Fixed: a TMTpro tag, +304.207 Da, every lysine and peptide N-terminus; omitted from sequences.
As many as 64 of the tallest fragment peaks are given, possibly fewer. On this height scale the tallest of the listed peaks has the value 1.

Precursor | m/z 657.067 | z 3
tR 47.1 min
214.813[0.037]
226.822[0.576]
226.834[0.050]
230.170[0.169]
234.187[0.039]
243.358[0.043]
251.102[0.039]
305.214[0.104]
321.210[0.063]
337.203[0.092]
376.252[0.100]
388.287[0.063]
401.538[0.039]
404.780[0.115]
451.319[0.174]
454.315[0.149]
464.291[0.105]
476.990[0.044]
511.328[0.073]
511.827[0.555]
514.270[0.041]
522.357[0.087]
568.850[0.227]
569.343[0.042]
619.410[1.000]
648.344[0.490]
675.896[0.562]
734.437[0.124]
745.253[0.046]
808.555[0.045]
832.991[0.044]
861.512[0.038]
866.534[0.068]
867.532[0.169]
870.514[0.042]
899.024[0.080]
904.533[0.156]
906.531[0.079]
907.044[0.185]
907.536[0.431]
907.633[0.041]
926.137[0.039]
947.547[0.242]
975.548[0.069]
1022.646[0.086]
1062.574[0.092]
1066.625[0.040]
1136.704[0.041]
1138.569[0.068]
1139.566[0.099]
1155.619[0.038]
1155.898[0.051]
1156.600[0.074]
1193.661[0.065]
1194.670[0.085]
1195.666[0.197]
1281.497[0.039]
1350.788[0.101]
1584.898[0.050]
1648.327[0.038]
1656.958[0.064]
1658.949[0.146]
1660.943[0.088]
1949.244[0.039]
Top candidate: AKVN(+0.98)NVDPAK [almost certain, 99%]
Modified residues: deamidation on N4
Chemical formula: C69[13C]21H152N16[15N]6O25
Calculated monoisotopic mass: 1968.1826 Da
Explained intensity: 44%
Cleavages seen: 9 of 9
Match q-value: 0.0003
Neutral mass: 1968.179 Da
Ions assigned: y1 at 451.32, y2 at 522.36, y3 at 619.41, y4 at 734.44, y6 at 947.55, y7 at 1062.57, b1 at 376.25, b2 at 808.56, b2++ at 404.78, b3++ at 454.32, b4 at 1022.65, b4++ at 511.83, b5++ at 568.85, b7 at 1350.79, b7++ at 675.90, cleaved tag at 305.21

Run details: Proteolysis: trypsin. Data acquired on Orbitrap Fusion Lumos.